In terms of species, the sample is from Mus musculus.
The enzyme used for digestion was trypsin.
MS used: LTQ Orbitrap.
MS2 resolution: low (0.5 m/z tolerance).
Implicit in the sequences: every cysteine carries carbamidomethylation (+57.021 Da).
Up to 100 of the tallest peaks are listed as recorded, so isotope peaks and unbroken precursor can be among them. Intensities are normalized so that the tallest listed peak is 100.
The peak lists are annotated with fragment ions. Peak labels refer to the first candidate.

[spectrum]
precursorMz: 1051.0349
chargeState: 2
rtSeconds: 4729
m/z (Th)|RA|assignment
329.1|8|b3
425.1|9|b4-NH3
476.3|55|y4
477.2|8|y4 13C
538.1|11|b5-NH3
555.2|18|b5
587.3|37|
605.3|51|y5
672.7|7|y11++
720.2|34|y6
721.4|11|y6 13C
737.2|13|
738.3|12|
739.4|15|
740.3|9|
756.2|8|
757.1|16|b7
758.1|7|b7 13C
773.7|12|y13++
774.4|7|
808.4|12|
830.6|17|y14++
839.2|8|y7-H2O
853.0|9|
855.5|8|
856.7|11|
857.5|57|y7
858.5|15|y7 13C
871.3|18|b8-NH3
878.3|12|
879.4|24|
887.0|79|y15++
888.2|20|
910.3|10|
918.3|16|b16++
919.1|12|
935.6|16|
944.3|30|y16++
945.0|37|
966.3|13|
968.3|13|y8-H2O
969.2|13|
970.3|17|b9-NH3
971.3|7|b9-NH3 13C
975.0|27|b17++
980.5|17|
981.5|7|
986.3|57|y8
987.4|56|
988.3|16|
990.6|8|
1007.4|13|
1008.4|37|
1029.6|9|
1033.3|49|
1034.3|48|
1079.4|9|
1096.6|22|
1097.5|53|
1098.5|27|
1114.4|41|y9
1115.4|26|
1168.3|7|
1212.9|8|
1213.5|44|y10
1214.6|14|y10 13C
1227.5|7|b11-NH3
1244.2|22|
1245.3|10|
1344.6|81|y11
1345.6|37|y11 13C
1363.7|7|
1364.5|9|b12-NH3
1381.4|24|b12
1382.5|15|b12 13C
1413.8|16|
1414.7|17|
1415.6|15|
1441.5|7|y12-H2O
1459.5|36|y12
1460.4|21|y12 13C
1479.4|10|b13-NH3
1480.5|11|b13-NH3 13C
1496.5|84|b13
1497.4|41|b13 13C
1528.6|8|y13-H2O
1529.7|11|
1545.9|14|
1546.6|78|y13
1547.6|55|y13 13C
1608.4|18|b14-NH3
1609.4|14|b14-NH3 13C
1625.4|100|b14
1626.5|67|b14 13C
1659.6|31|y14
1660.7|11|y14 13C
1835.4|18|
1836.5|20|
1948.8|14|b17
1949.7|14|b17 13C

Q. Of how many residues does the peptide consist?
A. Number of residues: 18.

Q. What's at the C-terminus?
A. K = lysine.

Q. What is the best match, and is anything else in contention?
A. NVDLLSDMVQEHDEPILK[Label:13C(6)] (confidence 99%)

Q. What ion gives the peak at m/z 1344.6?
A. The peak at m/z 1344.6 is the ion y11, which here means the last 11 residues (MVQEHDEPILK), charge 1+.